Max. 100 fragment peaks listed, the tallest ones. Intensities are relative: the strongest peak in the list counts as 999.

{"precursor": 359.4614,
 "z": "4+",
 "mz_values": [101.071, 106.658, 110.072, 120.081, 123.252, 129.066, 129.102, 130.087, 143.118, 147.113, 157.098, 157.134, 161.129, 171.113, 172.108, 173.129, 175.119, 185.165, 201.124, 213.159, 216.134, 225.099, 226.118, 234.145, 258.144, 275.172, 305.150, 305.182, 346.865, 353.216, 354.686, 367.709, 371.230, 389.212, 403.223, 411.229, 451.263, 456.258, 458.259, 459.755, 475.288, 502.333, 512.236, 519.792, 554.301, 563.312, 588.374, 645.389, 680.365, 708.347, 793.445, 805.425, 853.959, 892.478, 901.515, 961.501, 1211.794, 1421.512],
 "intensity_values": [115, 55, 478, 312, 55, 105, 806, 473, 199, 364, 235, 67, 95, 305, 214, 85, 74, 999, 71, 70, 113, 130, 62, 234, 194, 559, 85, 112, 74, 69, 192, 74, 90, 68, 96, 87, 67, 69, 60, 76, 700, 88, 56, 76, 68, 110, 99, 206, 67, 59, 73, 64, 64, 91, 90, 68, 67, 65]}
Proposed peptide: LVPSHMRPVLASK
Conf.: 0.99
Precursor mass error: -0.8 ppm
Explained intensity: 46%
Backbone bonds with an ion: 9 of 12
Species: Neurospora crassa
Measured neutral mass: 1433.816 Da
What each peak is: 147.11 (y1), 234.15 (y2), 305.18 (y3), 901.52 (y8), 451.26 (y8^2), 519.79 (y9^2), 346.87 (y9^3), 563.31 (y10^2), 213.16 (b2), 411.23 (b7^2), 459.76 (b8^2), 129.10 (y1-H2O), 130.09 (y1-NH3), 216.13 (y2-H2O), 201.12 (y4-NH3^2), 554.30 (y10-H2O^2), 185.17 (a2), 371.23 (internal VLAS), 512.24 (internal SHMR), 110.07 (immonium H)

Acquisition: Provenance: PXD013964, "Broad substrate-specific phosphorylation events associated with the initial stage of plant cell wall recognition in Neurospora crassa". The material is from Neurospora crassa. Experimental condition: strain: FGSC 2489; genotype: wild type; medium: Vogel's salts, pre-grown on 2% sucrose; treatment: D-galacturonic acid + L-rhamnose; dose: 1 mM each; time: 2 minute. Proteins were cut into peptides with trypsin. What were the spectra measured on? Q Exactive.